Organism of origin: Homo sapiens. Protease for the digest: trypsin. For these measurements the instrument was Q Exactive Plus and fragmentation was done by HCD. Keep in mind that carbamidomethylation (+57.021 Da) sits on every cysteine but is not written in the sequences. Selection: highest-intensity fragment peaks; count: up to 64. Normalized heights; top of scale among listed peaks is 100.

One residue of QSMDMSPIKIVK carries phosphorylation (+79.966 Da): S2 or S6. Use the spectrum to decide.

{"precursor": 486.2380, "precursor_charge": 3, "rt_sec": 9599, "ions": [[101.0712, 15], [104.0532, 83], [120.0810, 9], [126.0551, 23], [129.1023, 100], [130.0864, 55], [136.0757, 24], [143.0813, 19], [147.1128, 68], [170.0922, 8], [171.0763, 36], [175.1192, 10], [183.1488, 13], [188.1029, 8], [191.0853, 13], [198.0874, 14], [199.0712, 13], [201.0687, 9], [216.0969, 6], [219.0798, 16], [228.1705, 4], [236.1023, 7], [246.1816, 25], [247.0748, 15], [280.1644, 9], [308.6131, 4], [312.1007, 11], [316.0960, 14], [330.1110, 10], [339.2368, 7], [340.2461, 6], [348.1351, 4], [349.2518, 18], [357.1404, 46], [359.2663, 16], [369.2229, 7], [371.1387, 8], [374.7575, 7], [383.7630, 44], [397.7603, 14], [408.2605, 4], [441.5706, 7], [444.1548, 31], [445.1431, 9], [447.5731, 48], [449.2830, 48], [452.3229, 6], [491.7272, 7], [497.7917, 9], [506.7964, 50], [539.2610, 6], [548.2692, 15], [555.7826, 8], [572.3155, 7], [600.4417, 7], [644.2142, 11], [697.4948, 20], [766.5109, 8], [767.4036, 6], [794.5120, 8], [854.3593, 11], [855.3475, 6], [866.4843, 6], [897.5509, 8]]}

QSMDMS(ph)PIKIVK, with S6 as the site. Judged by b(2) at 216.0969 and y(9)(2+) at 555.7826, the fit is to S6 and not to S2.

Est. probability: 0.99
Fragment ions: a(1) 101.07, M immonium 104.05, y(1)-18 129.10, y(1)-17 130.09, y(1) 147.11, a(2) 188.10, internal SM-28 191.09, b(2)-18 198.09, b(2)-17 199.07, internal SM-18 201.07, b(2) 216.10, internal SM 219.08, y(2)-18 228.17, y(2) 246.18, internal MD 247.07, b(3)-17 330.11, internal PIK 339.24, y(6)(2+) 349.25, y(3) 359.27, y(7)-98(2+) 383.76, b(4)-18 444.15, b(4)-17 445.14, y(8)-98(2+) 449.28, internal PIKI 452.32, y(9)-98(2+) 506.80, y(9)(2+) 555.78, y(10)-98(2+) 572.32, y(5) 600.44, y(6) 697.49, y(7)-98 766.51, y(8)-98 897.55